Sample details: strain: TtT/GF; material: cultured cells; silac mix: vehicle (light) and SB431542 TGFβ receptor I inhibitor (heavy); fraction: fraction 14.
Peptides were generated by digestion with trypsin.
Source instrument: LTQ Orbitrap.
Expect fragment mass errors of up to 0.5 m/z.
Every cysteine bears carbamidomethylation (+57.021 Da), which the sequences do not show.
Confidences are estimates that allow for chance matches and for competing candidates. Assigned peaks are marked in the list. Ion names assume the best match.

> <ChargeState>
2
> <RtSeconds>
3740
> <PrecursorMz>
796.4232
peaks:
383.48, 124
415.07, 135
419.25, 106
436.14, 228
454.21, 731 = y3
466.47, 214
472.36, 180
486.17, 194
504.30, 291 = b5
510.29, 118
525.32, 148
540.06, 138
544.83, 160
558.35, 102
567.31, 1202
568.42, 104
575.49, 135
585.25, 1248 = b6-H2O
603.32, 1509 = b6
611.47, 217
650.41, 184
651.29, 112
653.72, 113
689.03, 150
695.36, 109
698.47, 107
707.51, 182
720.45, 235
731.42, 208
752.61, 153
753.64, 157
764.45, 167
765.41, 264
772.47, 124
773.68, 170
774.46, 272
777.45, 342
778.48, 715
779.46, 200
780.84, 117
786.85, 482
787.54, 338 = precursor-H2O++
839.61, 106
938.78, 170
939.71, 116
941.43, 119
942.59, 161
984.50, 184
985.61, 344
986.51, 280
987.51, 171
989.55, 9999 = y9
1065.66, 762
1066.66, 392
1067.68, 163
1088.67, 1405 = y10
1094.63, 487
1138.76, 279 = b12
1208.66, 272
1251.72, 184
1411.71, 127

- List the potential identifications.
  1) AMSTLVPQGGPVLCR(+6.02), probability 99%